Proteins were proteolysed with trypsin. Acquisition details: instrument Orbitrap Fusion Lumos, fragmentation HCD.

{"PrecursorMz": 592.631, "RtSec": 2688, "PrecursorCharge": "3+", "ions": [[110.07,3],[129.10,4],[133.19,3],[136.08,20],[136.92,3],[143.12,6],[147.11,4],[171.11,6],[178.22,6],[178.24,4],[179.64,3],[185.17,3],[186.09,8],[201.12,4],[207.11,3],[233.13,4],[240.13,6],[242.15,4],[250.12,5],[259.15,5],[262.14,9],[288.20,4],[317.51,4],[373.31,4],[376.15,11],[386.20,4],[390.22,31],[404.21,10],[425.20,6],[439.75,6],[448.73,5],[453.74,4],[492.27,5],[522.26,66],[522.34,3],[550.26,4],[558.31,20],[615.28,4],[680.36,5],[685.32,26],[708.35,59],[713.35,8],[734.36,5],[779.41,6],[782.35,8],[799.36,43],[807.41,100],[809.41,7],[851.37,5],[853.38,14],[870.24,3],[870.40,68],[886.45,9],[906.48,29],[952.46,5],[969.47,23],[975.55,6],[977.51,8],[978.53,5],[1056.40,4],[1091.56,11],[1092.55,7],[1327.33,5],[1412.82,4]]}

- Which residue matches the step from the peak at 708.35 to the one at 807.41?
  The separation is 99.06, consistent with valine (V) at residue mass 99.07.

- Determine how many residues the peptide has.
  A total of 17 residues.

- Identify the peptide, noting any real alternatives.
  SANLHGGAVVANYPYDK
Posterior probability: 0.99

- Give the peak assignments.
  imm(H) (110.07), y1-H2O (129.10), imm(Y) (136.08), internal AV-CO (143.12), y1 (147.11), internal AV (171.11), internal AN (186.09), y2 (262.14), internal PYD (376.15), b4 (386.20), b9++ (404.21), y3 (425.20), b10++ (453.74), y4 (522.26), y5 (685.32), b8 (708.35), y6-NH3 (782.35), y6 (799.36), b9 (807.41), y15++ (809.41), y7-NH3 (853.38), y7 (870.40), b10 (906.48), y8 (969.47), b11 (977.51), b12 (1091.56)

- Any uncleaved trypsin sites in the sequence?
  No missed sites.

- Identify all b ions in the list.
  b4, b8, b9, b10, b11 and b12.